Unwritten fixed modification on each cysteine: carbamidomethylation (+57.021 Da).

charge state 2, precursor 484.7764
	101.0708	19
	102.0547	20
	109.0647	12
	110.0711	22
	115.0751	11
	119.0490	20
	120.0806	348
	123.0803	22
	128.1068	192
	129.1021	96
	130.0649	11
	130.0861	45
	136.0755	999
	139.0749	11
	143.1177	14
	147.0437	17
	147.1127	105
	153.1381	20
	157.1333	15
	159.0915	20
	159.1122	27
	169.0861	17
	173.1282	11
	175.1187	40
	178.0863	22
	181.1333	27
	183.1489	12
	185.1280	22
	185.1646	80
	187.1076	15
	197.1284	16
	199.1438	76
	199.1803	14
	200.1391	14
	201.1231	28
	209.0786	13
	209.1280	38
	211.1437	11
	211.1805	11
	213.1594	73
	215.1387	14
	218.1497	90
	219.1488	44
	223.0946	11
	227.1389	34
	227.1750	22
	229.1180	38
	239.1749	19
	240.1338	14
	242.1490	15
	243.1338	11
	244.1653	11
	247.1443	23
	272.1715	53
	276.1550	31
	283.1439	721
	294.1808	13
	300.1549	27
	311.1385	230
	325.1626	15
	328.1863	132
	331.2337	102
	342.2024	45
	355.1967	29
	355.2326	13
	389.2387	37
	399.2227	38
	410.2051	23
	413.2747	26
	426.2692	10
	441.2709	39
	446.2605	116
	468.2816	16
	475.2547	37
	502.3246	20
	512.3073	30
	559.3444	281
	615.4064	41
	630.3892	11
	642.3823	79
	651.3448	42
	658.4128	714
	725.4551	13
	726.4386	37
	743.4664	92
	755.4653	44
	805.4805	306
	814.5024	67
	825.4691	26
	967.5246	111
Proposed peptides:
1. YFVIDLAK | 99%
Modified residues: none
Chemical formula: C48H73N9O12
Share of listed intensity explained: 73%
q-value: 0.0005
From protein: DNA-directed RNA polymerase subunit alpha (rpoA, Q3C1M3)
Protein positions: 327-334
Measured neutral mass: 967.538 Da
Order taken from the database: none
Assigned peaks: y1 +K (147.1127), y2 +A (218.1497), y3 +L (331.2337), y4 +D (446.2605), y5 +I (559.3444), y6 +V (658.4128), y7 +F (805.4805), b2 +YF (311.1385), b3 +V (410.2051), y1-H2O (129.1021), y1-NH3 (130.0861), y2-H2O (200.1391), y2-NH3 (201.1231), a2 (283.1439), internal LA-CO (157.1333), internal LA (185.1280), internal VI-CO (185.1646), internal VI (213.1594), internal FV-CO (219.1488), internal ID (229.1180), internal FV (247.1443), internal DLA (300.1549), internal VID (328.1863), internal IDL (342.2024), internal VIDL (441.2709), internal FVID (475.2547), imm. F (120.0806), imm. Y (136.0755)

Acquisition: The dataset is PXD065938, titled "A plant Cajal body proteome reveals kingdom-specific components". Origin (species): Nicotiana benthamiana. Experimental condition: material: leaf nuclear fractions and isolated Cajal bodies; extract: fluorescence-activated sorted nuclei and particles, crosslink reversed; method: label-free, Orbitrap Exploris 480, top20 HCD; pooled peak list. Enzymatic digestion was performed using trypsin. Processing: isotope clusters collapsed and converted to charge 1; other peaks left as measured.